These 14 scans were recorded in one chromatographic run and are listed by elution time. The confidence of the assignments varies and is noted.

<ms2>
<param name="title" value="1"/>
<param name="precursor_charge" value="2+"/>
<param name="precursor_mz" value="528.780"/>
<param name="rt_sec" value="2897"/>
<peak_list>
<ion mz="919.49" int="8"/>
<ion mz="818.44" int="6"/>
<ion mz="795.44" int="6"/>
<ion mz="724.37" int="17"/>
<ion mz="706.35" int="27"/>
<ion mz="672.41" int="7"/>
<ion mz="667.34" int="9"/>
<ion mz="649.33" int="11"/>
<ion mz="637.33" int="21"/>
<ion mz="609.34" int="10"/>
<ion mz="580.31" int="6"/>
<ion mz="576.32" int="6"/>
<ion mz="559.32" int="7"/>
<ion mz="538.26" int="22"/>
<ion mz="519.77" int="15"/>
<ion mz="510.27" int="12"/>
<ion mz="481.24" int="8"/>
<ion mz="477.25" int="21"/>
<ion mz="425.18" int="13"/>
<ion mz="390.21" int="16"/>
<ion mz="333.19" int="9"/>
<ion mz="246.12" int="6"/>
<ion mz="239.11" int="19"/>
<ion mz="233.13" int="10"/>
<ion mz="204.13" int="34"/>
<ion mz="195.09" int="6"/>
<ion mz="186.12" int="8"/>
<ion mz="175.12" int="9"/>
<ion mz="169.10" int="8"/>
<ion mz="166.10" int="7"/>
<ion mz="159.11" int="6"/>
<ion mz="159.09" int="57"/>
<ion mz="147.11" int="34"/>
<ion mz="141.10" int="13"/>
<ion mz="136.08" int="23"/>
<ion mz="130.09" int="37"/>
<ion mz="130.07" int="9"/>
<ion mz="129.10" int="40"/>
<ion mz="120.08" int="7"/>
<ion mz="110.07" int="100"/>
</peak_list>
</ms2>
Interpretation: HTE[+57.0215]LVSWK, 55%; or none of these, 45%
Matched peaks:
- 110.07: immonium H
- 159.09: immonium W
- 129.10: y1-H2O
- 130.09: y1-NH3
- 147.11: y1
- 706.35: b6-H2O
- 538.26: b4
- 637.33: b5
- 239.11: b2
- 724.37: b6
- 519.77: prec-H2O++
- 425.18: b3
- 510.27: a4
- 609.34: a5
- 333.19: y2
- 919.49: y7
- 818.44: y6

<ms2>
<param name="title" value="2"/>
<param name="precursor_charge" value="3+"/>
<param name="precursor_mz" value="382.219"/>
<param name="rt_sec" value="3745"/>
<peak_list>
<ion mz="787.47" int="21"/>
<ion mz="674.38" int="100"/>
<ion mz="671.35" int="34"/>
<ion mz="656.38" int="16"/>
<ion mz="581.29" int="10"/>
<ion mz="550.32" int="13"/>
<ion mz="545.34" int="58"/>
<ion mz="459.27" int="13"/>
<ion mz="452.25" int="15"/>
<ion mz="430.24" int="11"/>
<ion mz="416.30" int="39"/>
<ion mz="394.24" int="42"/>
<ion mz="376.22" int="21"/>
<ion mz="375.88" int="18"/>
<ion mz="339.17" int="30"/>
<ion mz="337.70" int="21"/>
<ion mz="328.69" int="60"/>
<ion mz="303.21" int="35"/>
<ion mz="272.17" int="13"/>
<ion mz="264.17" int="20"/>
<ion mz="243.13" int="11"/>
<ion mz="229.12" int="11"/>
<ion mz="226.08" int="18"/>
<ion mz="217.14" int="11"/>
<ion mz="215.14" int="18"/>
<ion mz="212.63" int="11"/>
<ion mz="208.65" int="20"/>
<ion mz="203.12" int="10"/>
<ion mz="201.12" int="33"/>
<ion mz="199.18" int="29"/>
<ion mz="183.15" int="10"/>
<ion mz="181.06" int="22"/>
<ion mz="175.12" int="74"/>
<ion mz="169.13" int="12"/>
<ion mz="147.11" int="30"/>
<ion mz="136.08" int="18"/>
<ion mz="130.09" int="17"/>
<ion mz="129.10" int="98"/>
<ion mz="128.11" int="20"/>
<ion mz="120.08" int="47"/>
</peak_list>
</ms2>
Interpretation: QDLIEELKR via the M+1 peak, 99%
Modifications: none
Calculated monoisotopic mass: 1142.6295 Da
Share of listed intensity explained: 62%
Taxon: Bombyx mori
Matched peaks:
- 674.38: y5
- 175.12: y1
- 328.69: y5-H2O++
- 545.34: y4
- 394.24: y6++
- 416.30: y3
- 303.21: y2
- 201.12: int DL-CO
- 339.17: b3-H2O
- 337.70: y5++
- 787.47: y6
- 376.22: prec-H2O+++ iso1
- 208.65: y3++
- 264.17: y4-H2O++
- 226.08: b2-H2O
- 375.88: prec-H2O+++
- 215.14: int IE-CO
- 656.38: y5-H2O
- 452.25: b4-H2O
- 229.12: int DL
- 243.13: int IE
- 581.29: b5-H2O

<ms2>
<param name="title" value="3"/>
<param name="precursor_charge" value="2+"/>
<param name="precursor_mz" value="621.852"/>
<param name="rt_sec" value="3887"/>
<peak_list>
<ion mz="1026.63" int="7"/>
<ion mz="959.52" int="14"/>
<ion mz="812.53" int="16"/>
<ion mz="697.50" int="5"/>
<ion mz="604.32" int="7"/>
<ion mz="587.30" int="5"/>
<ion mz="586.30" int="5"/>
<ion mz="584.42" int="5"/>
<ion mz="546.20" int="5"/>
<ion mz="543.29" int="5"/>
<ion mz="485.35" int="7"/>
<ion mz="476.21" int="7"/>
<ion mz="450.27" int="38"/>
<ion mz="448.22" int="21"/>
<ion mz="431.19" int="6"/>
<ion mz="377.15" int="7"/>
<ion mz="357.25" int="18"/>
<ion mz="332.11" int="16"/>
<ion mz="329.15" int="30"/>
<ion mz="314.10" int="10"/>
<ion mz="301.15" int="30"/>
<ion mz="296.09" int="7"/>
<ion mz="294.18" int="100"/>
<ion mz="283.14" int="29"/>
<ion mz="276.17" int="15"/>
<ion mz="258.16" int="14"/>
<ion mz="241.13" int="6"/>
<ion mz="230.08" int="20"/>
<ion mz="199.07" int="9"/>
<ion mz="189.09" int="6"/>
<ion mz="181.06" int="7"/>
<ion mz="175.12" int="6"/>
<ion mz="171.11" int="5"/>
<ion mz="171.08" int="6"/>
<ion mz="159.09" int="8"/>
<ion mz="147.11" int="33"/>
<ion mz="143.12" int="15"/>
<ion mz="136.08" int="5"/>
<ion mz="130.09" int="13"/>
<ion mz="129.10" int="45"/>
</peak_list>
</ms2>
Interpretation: [+42.0106]-SSDVDIVKPLK, 85%; or none of these, 15%
Modifications: acetylation on the N-terminus
Calculated monoisotopic mass: 1241.6867 Da
Share of listed intensity explained: 32%
Taxon: Bombyx mori
Matched peaks:
- 129.10: y1-H2O
- 147.11: y1
- 357.25: y3
- 812.53: y7
- 332.11: b3
- 130.09: y1-NH3
- 314.10: b3-H2O
- 199.07: b2-H2O
- 1026.63: y9
- 485.35: y4
- 189.09: a2
- 697.50: y6
- 546.20: b5
- 584.42: y5

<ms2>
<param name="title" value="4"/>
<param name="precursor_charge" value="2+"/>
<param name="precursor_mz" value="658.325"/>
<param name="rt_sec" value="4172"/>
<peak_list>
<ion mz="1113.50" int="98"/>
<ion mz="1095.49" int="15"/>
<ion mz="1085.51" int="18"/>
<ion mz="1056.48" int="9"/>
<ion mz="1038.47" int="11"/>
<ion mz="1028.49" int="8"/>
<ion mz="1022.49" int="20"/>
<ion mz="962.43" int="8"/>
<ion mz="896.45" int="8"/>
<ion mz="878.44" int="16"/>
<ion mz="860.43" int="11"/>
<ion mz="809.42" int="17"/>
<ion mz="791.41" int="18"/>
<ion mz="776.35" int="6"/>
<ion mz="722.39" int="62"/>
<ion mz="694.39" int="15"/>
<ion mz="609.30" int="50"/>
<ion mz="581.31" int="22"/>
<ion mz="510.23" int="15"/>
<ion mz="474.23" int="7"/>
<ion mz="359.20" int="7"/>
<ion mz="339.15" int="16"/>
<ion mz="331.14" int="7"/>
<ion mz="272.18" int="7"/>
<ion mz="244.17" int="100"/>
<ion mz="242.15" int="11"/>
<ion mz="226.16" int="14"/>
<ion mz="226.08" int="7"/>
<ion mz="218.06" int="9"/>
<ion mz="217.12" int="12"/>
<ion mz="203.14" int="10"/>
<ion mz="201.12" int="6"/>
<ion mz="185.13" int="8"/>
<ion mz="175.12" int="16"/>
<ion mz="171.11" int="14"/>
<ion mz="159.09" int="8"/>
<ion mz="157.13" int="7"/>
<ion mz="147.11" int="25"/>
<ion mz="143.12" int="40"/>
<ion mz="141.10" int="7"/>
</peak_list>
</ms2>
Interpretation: SIH[+57.0215]DVISSC[+57.0215]GIA, 30%; or none of these, 70%
Matched peaks:
- 1113.50: b10
- 722.39: b6
- 609.30: b5
- 143.12: int GI-CO
- 581.31: a5
- 791.41: b7-H2O
- 1085.51: a10
- 809.42: b7
- 878.44: b8-H2O
- 510.23: b4
- 1095.49: b10-H2O
- 694.39: a6
- 171.11: int GI
- 242.15: y3-H2O
- 1038.47: b9-H2O
- 203.14: y2
- 1056.48: b9
- 218.06: int C[+57.0215]G
- 896.45: b8
- 185.13: y2-H2O
- 1028.49: a9
- 201.12: b2

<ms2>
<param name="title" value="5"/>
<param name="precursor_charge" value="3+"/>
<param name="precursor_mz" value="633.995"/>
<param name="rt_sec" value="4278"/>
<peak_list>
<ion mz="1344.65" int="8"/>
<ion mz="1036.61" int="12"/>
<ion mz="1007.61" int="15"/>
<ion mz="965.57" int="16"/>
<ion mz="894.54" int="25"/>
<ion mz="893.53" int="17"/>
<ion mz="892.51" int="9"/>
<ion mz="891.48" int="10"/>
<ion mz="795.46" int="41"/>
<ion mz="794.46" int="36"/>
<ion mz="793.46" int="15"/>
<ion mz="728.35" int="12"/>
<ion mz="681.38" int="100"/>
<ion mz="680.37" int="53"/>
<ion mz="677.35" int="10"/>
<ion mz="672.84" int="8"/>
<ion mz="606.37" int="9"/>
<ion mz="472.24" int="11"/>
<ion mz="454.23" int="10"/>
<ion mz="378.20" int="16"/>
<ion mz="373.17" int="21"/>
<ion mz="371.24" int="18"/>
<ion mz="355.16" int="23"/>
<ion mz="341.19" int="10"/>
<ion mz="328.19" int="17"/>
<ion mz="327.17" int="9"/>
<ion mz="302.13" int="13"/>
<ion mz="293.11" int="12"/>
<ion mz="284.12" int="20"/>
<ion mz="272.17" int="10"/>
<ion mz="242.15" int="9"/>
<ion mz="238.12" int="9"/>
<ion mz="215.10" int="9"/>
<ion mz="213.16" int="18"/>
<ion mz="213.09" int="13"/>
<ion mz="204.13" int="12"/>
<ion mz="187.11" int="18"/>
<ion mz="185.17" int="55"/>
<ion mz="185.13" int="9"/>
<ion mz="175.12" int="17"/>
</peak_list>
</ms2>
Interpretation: IVDVQAGGMHTIALDSSGK via the M+1 peak, 90%
Modifications: none
Calculated monoisotopic mass: 1897.9568 Da
Share of listed intensity explained: 24%
Matched peaks:
- 185.17: a2
- 213.16: b2
- 187.11: y2-NH3
- 328.19: b3
- 378.20: y4
- 204.13: y2
- 728.35: y15-NH3++
- 891.48: y9
- 677.35: y7
- 672.84: y14++
- 1344.65: y14

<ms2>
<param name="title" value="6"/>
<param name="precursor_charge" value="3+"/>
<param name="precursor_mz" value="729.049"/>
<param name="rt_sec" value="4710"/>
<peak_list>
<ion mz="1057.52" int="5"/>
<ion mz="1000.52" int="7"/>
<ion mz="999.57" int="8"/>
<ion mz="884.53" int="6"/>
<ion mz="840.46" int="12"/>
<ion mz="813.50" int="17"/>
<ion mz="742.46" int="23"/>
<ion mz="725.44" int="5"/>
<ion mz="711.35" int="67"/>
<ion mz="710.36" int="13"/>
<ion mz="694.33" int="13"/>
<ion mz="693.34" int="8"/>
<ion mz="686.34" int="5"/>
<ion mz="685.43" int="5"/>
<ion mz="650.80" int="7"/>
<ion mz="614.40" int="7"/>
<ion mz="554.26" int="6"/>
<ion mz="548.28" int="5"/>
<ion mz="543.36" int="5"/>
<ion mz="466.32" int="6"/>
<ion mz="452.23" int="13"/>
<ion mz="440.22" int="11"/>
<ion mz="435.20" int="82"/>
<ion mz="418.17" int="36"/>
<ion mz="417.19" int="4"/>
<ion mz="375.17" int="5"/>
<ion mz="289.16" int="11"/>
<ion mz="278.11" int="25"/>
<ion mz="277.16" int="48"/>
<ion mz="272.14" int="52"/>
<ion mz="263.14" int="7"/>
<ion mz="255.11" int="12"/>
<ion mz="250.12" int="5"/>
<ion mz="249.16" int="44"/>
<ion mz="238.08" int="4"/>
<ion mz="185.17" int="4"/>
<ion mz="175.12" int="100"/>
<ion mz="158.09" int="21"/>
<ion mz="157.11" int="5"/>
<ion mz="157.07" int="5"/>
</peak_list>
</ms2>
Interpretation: RPLVSTADC[+57.0215]GQDAAGAAALLAR via the M+1 peak, 99%
Modifications: carbamidomethylation on C9
Calculated monoisotopic mass: 2183.1117 Da
Share of listed intensity explained: 32%
Matched peaks:
- 175.12: y1
- 742.46: y8
- 158.09: y1-NH3
- 813.50: y9
- 840.46: b8
- 999.57: y11
- 650.80: b12++
- 614.40: y6
- 884.53: y10
- 466.32: b4
- 725.44: b7
- 157.11: y1-H2O
- 685.43: y7
- 543.36: y5
- 1057.52: b10

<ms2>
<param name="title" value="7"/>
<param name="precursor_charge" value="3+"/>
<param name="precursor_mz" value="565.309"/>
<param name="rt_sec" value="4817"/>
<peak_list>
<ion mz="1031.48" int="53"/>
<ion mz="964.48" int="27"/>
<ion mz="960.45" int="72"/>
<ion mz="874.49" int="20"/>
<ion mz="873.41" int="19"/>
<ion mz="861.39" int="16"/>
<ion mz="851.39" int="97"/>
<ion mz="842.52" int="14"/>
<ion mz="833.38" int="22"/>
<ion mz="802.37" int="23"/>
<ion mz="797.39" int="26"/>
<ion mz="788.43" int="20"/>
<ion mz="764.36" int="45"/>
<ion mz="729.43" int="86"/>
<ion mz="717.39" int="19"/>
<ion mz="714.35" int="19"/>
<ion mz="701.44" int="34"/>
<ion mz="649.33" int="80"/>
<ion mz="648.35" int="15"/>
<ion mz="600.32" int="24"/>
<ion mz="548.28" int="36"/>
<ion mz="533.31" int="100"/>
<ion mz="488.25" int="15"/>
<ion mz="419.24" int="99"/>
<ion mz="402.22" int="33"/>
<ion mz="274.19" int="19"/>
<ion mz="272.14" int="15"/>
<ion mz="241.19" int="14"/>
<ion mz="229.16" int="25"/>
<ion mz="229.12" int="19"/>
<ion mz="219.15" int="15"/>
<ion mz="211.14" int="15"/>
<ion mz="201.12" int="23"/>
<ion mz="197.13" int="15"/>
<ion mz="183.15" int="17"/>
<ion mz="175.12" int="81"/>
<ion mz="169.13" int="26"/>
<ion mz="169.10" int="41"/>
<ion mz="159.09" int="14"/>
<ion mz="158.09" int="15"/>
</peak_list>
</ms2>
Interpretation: KLYAGPVLSDTEPFR via the M+1 peak, 90%
Modifications: none
Calculated monoisotopic mass: 1691.8883 Da
Share of listed intensity explained: 61%
Matched peaks:
- 533.31: b5
- 419.24: y3
- 851.39: y7
- 729.43: b7
- 175.12: y1
- 649.33: y5
- 764.36: y6
- 548.28: y4
- 701.44: a7
- 402.22: y3-NH3
- 964.48: y8
- 169.13: int PV-CO
- 201.12: int LS
- 833.38: y7-H2O
- 197.13: int PV
- 158.09: y1-NH3
- 842.52: b8

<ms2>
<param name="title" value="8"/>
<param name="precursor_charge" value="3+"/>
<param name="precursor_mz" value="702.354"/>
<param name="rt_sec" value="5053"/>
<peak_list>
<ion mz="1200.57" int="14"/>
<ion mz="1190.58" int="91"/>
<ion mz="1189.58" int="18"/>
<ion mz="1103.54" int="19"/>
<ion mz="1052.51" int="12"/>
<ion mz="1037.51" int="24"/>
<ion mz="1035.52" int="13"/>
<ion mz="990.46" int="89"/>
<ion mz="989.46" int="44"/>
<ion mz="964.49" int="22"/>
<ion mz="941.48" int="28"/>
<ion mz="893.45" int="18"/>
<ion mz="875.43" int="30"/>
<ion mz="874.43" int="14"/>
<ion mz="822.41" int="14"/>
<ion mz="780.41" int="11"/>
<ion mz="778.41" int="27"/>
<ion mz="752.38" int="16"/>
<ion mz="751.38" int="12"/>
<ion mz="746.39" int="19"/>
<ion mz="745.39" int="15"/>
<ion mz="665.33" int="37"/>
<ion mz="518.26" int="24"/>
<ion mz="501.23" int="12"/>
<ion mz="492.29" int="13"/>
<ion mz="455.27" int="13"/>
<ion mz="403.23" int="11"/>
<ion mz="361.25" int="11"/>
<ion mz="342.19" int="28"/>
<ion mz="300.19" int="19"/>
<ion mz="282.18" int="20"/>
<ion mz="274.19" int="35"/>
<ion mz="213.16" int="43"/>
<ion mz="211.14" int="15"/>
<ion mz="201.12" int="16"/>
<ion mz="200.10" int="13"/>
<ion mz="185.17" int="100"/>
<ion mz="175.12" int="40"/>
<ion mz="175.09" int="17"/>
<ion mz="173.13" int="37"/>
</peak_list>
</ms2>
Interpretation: GLLHEANSAAAQYLFQQDK via the M+1 peak, 90%
Modifications: none
Calculated monoisotopic mass: 2103.0385 Da
Share of listed intensity explained: 22%
Matched peaks:
- 665.33: y5
- 875.43: b9-H2O
- 941.48: y7
- 778.41: y6
- 518.26: y4
- 964.49: b10
- 893.45: b9
- 822.41: b8
- 1035.52: b11
- 1052.51: y8-NH3
- 501.23: y4-NH3

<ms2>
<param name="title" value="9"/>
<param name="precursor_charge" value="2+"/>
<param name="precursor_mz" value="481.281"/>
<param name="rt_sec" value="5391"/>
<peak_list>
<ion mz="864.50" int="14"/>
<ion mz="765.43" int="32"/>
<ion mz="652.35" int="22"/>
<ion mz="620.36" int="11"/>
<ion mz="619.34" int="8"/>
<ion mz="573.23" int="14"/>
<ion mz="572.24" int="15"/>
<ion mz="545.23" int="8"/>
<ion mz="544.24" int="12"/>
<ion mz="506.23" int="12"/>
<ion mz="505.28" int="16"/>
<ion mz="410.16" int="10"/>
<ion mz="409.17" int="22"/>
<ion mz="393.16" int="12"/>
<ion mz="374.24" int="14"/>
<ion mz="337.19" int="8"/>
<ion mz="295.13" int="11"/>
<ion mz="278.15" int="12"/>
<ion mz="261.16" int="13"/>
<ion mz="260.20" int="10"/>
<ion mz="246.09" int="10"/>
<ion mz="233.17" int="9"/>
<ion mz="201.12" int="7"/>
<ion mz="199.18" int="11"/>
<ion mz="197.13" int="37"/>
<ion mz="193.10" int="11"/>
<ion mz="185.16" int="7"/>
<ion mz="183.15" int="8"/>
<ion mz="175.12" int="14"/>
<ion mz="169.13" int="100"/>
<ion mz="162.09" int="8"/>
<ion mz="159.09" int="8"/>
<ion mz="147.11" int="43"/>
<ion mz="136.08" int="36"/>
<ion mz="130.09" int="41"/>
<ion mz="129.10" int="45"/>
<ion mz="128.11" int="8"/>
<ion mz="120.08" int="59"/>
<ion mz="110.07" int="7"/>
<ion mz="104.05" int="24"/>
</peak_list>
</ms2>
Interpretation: PVLFMNIK, 99%
Modifications: none
Calculated monoisotopic mass: 960.5467 Da
Share of listed intensity explained: 65%
Taxon: Bombyx mori
Matched peaks:
- 169.13: a2
- 120.08: immonium F
- 129.10: y1-H2O
- 147.11: y1
- 130.09: y1-NH3
- 197.13: b2
- 765.43: y6
- 104.05: immonium M
- 652.35: y5
- 505.28: y4
- 374.24: y3
- 864.50: y7
- 261.16: int LF
- 393.16: int FMN
- 260.20: y2
- 246.09: int MN
- 233.17: int LF-CO

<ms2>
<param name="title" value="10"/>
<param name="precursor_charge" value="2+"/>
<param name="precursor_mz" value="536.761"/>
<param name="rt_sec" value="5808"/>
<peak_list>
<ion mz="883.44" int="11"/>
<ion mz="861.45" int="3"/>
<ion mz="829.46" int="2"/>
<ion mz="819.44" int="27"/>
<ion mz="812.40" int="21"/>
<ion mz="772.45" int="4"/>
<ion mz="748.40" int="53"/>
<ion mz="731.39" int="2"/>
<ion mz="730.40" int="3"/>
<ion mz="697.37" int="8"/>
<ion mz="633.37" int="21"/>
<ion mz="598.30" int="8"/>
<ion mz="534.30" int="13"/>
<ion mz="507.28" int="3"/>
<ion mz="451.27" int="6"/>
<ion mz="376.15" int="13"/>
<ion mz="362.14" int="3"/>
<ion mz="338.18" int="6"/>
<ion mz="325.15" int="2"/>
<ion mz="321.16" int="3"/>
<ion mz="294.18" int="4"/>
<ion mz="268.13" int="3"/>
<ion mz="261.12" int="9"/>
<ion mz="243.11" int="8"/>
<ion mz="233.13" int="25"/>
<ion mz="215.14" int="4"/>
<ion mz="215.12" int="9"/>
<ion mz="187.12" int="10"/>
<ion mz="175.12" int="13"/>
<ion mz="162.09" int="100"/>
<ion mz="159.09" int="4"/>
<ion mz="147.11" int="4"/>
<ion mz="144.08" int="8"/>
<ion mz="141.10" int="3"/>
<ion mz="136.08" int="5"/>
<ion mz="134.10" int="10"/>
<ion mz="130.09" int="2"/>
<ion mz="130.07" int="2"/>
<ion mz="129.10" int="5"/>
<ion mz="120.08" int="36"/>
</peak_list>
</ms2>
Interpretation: [+42.0106]-FADVM[+15.9949]IYR, 90%
Modifications: acetylation on the N-terminus and oxidation on M5
Calculated monoisotopic mass: 1071.5059 Da
Share of listed intensity explained: 82%
Matched peaks:
- 162.09: a1
- 748.40: y6-CH4SO
- 120.08: immonium F
- 819.44: y7-CH4SO
- 233.13: a2
- 633.37: y5-CH4SO
- 812.40: y6
- 534.30: y4-CH4SO
- 175.12: y1
- 376.15: b3
- 883.44: y7
- 261.12: b2
- 598.30: y4
- 697.37: y5
- 243.11: b2-H2O
- 451.27: y3
- 338.18: y2
- 136.08: immonium Y
- 321.16: y2-NH3
- 362.14: int DVM[+15.9949]

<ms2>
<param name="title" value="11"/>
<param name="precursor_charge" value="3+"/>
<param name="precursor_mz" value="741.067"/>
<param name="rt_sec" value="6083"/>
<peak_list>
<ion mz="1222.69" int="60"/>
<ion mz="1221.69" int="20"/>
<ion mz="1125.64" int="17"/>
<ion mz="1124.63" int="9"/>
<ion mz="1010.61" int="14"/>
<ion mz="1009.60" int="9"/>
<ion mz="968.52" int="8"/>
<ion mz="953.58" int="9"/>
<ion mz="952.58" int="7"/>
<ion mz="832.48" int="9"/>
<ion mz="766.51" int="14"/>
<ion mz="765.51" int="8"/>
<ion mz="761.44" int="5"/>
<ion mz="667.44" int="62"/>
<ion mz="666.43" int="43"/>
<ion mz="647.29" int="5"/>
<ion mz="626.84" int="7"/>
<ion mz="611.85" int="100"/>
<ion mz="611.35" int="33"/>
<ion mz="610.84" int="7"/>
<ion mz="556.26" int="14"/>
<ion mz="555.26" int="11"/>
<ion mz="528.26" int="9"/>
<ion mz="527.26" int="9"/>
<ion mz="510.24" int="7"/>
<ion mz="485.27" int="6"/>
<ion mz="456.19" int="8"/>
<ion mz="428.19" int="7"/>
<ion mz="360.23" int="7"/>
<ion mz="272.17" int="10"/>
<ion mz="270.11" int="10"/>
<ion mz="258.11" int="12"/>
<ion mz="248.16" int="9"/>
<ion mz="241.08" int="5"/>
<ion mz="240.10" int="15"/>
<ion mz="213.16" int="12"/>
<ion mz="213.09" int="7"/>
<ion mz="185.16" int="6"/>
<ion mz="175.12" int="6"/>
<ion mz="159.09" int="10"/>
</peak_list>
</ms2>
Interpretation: IVFVHGSIDPWHALGITETK via the M+1 peak, 90%
Modifications: none
Calculated monoisotopic mass: 2219.1739 Da
Share of listed intensity explained: 13%
Taxon: Bombyx mori
Matched peaks:
- 213.16: b2
- 159.09: immonium W
- 248.16: y2
- 832.48: y8
- 968.52: b9
- 360.23: b3
- 626.84: y11++
- 185.16: a2
- 485.27: y9++
- 761.44: y7

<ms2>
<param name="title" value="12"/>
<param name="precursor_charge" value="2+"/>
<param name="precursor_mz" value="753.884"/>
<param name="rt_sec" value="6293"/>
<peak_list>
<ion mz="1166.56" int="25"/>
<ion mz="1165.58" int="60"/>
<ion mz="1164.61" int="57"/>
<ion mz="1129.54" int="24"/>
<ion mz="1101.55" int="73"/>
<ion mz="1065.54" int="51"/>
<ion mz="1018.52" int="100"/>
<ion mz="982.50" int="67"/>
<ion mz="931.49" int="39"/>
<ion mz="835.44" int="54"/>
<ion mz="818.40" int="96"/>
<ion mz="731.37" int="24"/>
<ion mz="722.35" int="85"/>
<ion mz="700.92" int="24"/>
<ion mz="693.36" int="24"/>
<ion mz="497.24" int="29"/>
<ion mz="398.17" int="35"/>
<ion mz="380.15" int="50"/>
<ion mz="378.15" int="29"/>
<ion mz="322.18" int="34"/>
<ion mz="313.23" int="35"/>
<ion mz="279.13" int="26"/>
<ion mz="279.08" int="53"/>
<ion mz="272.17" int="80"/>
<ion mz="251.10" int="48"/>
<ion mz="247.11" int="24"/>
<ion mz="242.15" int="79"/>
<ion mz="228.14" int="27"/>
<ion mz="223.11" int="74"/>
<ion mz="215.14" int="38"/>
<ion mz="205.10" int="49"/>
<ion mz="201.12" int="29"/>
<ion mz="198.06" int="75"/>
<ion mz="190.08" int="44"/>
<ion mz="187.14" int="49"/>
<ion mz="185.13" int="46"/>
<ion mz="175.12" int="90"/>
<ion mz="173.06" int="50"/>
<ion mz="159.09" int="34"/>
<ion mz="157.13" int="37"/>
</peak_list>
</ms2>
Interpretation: LAGVM[+15.9949]SLSC[+57.0215]WLPR via the M+1 peak, 99%
Modifications: oxidation on M5 and carbamidomethylation on C9
Calculated monoisotopic mass: 1504.7530 Da
Share of listed intensity explained: 37%
Taxon: Bombyx mori
Matched peaks:
- 1018.52: y8
- 818.40: y6
- 175.12: y1
- 272.17: y2
- 242.15: b3
- 1101.55: y9-CH4SO
- 185.13: b2
- 931.49: y7
- 157.13: a2
- 159.09: immonium W
- 228.14: int AGV
- 731.37: y5

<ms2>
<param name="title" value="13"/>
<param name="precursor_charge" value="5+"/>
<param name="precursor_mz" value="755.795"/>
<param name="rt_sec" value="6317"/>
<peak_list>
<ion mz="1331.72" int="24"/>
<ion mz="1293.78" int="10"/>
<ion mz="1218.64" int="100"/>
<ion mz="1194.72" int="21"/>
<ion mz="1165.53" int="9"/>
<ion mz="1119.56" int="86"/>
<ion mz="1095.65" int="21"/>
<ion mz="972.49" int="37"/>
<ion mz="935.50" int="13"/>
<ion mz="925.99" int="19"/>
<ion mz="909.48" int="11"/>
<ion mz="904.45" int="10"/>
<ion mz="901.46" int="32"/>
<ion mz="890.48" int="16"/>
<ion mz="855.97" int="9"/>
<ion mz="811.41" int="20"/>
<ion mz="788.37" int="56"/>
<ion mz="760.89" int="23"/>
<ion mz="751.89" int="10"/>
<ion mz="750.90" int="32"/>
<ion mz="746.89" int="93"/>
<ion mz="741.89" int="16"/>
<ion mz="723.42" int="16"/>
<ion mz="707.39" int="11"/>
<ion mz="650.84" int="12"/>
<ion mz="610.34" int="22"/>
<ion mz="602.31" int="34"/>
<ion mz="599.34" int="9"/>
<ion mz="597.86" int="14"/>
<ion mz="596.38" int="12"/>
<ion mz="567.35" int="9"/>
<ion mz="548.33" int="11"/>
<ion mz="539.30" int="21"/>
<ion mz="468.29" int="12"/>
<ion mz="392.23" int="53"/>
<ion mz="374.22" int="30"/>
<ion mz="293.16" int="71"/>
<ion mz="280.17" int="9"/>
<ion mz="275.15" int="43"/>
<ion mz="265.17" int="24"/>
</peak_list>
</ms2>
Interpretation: VDVHSSPAVVTHAISPLSAVWTGATYGAHSISHGHLL, 60%; or none of these, 40%
Matched peaks:
- 750.90: b15++
- 760.89: y15++
- 811.41: y16++
- 925.99: b19-H2O++
- 890.48: b18-H2O++
- 741.89: b15-H2O++
- 650.84: b13++
- 707.39: b14++
- 904.45: y17++
- 855.97: b17++

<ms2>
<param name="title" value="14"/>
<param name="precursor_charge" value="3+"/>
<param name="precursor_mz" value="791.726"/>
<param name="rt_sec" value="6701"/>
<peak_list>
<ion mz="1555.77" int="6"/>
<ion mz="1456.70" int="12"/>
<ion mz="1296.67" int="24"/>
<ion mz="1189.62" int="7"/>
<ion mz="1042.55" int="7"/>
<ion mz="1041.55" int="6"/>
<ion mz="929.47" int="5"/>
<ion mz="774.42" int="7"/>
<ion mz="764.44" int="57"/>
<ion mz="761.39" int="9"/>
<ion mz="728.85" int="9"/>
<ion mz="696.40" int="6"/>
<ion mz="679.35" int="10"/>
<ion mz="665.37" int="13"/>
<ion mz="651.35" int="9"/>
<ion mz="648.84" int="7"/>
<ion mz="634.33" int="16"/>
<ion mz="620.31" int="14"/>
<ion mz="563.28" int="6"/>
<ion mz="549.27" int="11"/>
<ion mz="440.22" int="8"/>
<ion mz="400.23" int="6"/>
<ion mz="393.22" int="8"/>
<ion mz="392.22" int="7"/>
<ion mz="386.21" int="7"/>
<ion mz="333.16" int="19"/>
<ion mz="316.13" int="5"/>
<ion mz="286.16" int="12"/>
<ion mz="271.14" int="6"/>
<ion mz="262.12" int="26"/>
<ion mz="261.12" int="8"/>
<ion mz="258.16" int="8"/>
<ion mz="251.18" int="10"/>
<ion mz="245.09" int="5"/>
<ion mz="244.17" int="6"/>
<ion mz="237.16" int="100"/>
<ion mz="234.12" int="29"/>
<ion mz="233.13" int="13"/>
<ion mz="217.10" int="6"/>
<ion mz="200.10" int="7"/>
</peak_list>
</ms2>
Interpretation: NFAAQVWVC[+57.0215]PC[+57.0215]TLEHALLDK via the M+1 peak, 90%
Modifications: carbamidomethylation on C9 and carbamidomethylation on C11
Calculated monoisotopic mass: 2371.1453 Da
Share of listed intensity explained: 29%
Matched peaks:
- 234.12: a2
- 262.12: b2
- 1296.67: y11
- 333.16: b3
- 1456.70: y12
- 728.85: y12++
- 648.84: y11++
- 271.14: int AAQ
- 696.40: y6
- 1555.77: y13
- 245.09: b2-NH3
- 316.13: b3-NH3

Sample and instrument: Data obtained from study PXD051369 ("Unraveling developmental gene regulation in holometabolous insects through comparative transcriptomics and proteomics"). In terms of species, the sample is from Bombyx mori. Conditions of this sample: material: whole animal; time: pupa, day 3 post-pupation; stage: pupa. The peptides come from proteins digested with trypsin. The spectra come from Orbitrap Exploris 480, and fragmentation was by HCD.